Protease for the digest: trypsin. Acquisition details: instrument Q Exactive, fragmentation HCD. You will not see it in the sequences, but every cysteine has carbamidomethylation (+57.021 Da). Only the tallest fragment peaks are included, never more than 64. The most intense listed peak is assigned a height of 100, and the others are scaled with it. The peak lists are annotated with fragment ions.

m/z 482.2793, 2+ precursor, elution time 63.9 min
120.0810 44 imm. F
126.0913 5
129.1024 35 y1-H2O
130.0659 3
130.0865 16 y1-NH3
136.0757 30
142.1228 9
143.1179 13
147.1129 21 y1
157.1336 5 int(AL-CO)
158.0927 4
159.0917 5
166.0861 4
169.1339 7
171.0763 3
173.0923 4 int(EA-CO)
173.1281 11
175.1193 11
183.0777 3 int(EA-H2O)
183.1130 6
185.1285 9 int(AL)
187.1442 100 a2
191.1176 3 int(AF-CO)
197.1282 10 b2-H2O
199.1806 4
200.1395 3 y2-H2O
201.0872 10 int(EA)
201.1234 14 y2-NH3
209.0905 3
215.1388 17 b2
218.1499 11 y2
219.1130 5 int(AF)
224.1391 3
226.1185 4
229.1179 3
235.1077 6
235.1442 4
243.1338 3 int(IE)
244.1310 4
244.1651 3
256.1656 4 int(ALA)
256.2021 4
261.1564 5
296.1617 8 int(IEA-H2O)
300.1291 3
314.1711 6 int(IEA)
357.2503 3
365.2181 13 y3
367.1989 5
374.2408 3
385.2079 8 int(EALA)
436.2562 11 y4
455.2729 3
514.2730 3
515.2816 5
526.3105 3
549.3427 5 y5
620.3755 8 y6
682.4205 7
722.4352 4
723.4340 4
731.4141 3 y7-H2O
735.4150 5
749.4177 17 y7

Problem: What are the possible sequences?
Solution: TIEALAFAK 99%

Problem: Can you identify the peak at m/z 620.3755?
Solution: m/z 620.3755, ion y6, the last 6 residues (ALAFAK), charge 1+.

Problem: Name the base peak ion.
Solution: The peak at m/z 187.1442 is the ion a2, which here means the first 2 residues (TI), charge 1+, minus CO.

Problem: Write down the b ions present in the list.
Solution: b2.